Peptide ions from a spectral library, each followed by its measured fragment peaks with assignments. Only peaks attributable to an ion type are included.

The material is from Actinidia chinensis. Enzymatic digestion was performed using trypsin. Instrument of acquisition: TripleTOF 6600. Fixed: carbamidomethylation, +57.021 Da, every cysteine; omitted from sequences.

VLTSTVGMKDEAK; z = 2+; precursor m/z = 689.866
MZ=185.1633; abundance=7; assignment=a(2)+
MZ=213.1611; abundance=6; assignment=b(2)+
MZ=296.1953; abundance=2; assignment=b(3)-H2O+
MZ=383.2320; abundance=2; assignment=b(4)-H2O+
MZ=484.2720; abundance=3; assignment=b(5)-H2O+
MZ=533.2644; abundance=2; assignment=y(10)++
MZ=572.3064; abundance=2; assignment=y(5)-H2O+
MZ=574.7818; abundance=2; assignment=y(11)-H2O++
MZ=581.2957; abundance=2; assignment=b(11)++
MZ=583.7916; abundance=10; assignment=y(11)++
MZ=590.3176; abundance=2; assignment=y(5)+
MZ=680.8575; abundance=5; assignment=parent-H2O++
MZ=778.3758; abundance=14; assignment=y(7)+
MZ=877.4355; abundance=8; assignment=y(8)+
MZ=978.4842; abundance=5; assignment=y(9)+
MZ=1065.5222; abundance=4; assignment=y(10)+
MZ=1148.5582; abundance=2; assignment=y(11)-H2O+
MZ=1161.6022; abundance=4; assignment=b(11)+
MZ=1166.5670; abundance=11; assignment=y(11)+
MZ=1232.6022; abundance=2; assignment=b(12)+
MZ=1378.7294; abundance=100; assignment=parent+
Chance of being right: 99%

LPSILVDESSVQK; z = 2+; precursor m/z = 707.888
MZ=147.1133; abundance=11; assignment=y(1)+
MZ=213.1602; abundance=11; assignment=internal LV
MZ=257.1629; abundance=6; assignment=y(2)-H2O+
MZ=275.1766; abundance=11; assignment=y(2)+
MZ=280.1660; abundance=17; assignment=b(3)-H2O+
MZ=298.1774; abundance=25; assignment=b(3)+
MZ=393.2496; abundance=14; assignment=b(4)-H2O+
MZ=411.2603; abundance=34; assignment=b(4)+
MZ=510.3312; abundance=8; assignment=internal PSILV
MZ=524.3445; abundance=17; assignment=b(5)+
MZ=651.3486; abundance=48; assignment=y(12)++
MZ=677.3514; abundance=20; assignment=y(6)+
MZ=792.3705; abundance=48; assignment=y(7)+
MZ=891.4426; abundance=100; assignment=y(8)+
MZ=1004.5325; abundance=76; assignment=y(9)+
MZ=1023.5313; abundance=8; assignment=b(10)-H2O+
MZ=1117.6190; abundance=25; assignment=y(10)+
MZ=1186.6285; abundance=6; assignment=y(11)-H2O+
MZ=1204.6534; abundance=26; assignment=y(11)+
MZ=1268.6743; abundance=6; assignment=b(12)+
MZ=1301.6823; abundance=20; assignment=y(12)+
Chance of being right: 90%

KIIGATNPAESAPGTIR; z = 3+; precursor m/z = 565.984
MZ=298.1387; abundance=5; assignment=internal PAE
MZ=340.7041; abundance=1; assignment=b(7)-H2O++
MZ=344.1542; abundance=1; assignment=internal GATN
MZ=355.2688; abundance=2; assignment=b(3)+
MZ=384.1886; abundance=1; assignment=internal ATNP
MZ=398.2426; abundance=10; assignment=b(8)++
MZ=446.2676; abundance=4; assignment=y(4)+
MZ=483.3245; abundance=3; assignment=b(5)+
MZ=498.2827; abundance=3; assignment=b(10)++
MZ=526.2993; abundance=2; assignment=y(5)-NH3+
MZ=541.7991; abundance=4; assignment=b(11)++
MZ=543.3262; abundance=100; assignment=y(5)+
MZ=568.3107; abundance=6; assignment=b(12)-H2O++
MZ=584.3766; abundance=2; assignment=b(6)+
MZ=614.3635; abundance=7; assignment=y(6)+
MZ=680.4130; abundance=3; assignment=b(7)-H2O+
MZ=681.4044; abundance=6; assignment=b(7)-NH3+
MZ=698.4214; abundance=40; assignment=b(7)+
MZ=701.3956; abundance=28; assignment=y(7)+
MZ=812.4363; abundance=3; assignment=y(8)-H2O+
MZ=830.4401; abundance=35; assignment=y(8)+
MZ=849.4928; abundance=1; assignment=b(9)-NH3+
MZ=866.5112; abundance=7; assignment=b(9)+
MZ=883.4602; abundance=3; assignment=y(9)-H2O+
MZ=901.4767; abundance=1; assignment=y(9)+
MZ=995.5454; abundance=6; assignment=b(10)+
MZ=998.5266; abundance=5; assignment=y(10)+
MZ=1064.5729; abundance=10; assignment=b(11)-H2O+
MZ=1153.6283; abundance=5; assignment=b(12)+
Chance of being right: 99%

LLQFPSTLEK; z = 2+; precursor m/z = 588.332
MZ=147.1145; abundance=6; assignment=y(1)+
MZ=199.1791; abundance=32; assignment=a(2)+
MZ=276.1339; abundance=10; assignment=internal QF
MZ=337.6945; abundance=10; assignment=y(6)++
MZ=355.2374; abundance=39; assignment=b(3)+
MZ=466.2393; abundance=13; assignment=y(8)-H2O++
MZ=475.2489; abundance=19; assignment=y(8)++
MZ=502.2972; abundance=10; assignment=b(4)+
MZ=577.3223; abundance=10; assignment=y(5)+
MZ=674.3741; abundance=59; assignment=y(6)+
MZ=821.4352; abundance=100; assignment=y(7)+
MZ=932.4707; abundance=35; assignment=y(8)-NH3+
MZ=949.4949; abundance=84; assignment=y(8)+
MZ=1062.6013; abundance=6; assignment=y(9)+
Chance of being right: 90%